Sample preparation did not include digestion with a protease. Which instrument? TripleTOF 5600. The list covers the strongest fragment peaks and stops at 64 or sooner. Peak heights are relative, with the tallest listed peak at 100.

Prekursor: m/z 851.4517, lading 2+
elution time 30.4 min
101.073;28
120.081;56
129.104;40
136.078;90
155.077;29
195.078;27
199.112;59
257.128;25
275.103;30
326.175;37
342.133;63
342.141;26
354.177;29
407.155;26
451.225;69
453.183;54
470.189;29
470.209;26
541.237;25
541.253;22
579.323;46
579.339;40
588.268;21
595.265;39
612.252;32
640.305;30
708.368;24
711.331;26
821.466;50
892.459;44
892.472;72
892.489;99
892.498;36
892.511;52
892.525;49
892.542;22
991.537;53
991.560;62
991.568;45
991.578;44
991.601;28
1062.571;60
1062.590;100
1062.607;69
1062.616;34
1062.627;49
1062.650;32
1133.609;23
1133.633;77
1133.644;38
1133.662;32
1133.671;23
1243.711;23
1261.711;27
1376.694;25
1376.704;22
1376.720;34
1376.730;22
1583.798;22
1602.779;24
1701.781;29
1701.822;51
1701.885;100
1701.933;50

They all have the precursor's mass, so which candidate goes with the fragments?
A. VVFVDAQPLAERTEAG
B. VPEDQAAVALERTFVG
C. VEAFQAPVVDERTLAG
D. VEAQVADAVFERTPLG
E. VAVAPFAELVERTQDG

B; VPEDQAAVALERTFVG. How many b and y ions match? 0 for A, 12 for B, 0 for C, 0 for D and 0 for E.

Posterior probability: 99%
Peaks accounted for: y10 1062.59, prec 1701.89, y8 892.49, y11 1133.63, int. PED 342.13, y9 991.56, imm(F) 120.08, y7 821.47, y5 579.32, b3 326.18, y13 1376.72, b6 640.31, int. PEDQ 470.19, y12 1261.71, b7 711.33, y6 708.37